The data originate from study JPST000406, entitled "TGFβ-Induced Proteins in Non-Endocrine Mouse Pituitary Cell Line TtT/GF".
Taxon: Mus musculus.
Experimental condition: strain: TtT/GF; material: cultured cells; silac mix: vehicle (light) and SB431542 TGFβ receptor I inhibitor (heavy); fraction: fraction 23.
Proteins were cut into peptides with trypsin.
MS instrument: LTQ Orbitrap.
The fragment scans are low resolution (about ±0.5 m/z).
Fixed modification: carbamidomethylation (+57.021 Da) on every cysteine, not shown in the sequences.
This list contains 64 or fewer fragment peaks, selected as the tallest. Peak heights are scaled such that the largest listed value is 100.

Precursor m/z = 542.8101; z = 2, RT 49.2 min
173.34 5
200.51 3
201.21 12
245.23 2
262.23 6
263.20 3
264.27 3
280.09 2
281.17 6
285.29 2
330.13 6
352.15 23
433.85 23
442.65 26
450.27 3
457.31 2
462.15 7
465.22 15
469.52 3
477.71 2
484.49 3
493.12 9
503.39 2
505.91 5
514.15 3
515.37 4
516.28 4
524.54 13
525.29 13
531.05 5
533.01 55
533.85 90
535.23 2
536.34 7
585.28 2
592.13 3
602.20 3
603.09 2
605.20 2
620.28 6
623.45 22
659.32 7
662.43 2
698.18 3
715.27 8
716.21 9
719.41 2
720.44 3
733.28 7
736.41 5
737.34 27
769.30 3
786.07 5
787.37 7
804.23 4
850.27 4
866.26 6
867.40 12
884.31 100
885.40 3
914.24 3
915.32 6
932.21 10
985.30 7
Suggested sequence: VTFNSALAQK[+6.0201]
How sure: 0.99
Mods: a heavy SILAC label on K10; Elemental formula: C42[13C]6H79N13O15; Calculated mass: 1083.6020 Da; Precursor neutral mass: 1083.606 Da; Residues the ladder does not order: none
Fragment matches: 201.21 = b2, 281.17 = y2, 330.13 = b3-H2O, 352.15 = y3, 433.85 = y8-H2O++, 442.65 = y8++, 462.15 = b4, 465.22 = y4, 493.12 = y9++, 533.85 = precursor-H2O++, 536.34 = y5, 602.20 = b6-H2O, 605.20 = y6-H2O, 620.28 = b6, 623.45 = y6, 715.27 = b7-H2O, 716.21 = b7-NH3, 719.41 = y7-H2O, 733.28 = b7, 737.34 = y7, 787.37 = b8-NH3, 804.23 = b8, 867.40 = y8-NH3, 884.31 = y8, 885.40 = y8 M+1, 915.32 = b9-NH3, 932.21 = b9